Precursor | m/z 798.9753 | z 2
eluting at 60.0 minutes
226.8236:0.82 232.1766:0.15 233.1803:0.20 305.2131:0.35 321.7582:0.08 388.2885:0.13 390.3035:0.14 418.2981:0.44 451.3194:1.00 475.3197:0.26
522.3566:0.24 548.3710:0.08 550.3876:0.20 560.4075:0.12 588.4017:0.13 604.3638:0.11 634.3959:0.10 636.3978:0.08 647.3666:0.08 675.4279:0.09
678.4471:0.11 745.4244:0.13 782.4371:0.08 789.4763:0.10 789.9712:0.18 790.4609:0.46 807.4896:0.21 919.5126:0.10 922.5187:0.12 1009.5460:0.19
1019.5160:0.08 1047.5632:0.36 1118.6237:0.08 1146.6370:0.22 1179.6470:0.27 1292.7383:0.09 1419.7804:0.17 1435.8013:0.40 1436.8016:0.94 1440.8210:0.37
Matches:
1) (+304.21)-LGISDEQVK(+304.21) (99%)
PTMs: a TMTpro tag on the N-terminus and a TMTpro tag on K9
Chemical formula: C58[13C]14H123N13[15N]4O22
Calculated mass: 1595.9380 Da
Share of listed intensity explained: 53%
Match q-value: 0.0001
Precursor neutral mass: 1595.936 Da
Order not shown by the fragments: none
Peak identities: 451.32 y1 +K(+304.21), 550.39 y2 +V, 678.45 y3 +Q, 807.49 y4 +E, 922.52 y5 +D, 1009.55 y6 +S, 1179.65 y8 +GI, 418.30 b1 +(+304.21)-L, 475.32 b2 +G, 588.40 b3 +I, 675.43 b4 +S, 790.46 b5 +D, 919.51 b6 +E, 1047.56 b7 +Q, 1146.64 b8 +V, 789.48 y4-H2O, 390.30 a1, 560.41 a3, 789.97 prec-H2O(2+), 305.21 intact tag

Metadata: Protease for the digest: trypsin. Analysis was carried out on Orbitrap Fusion Lumos.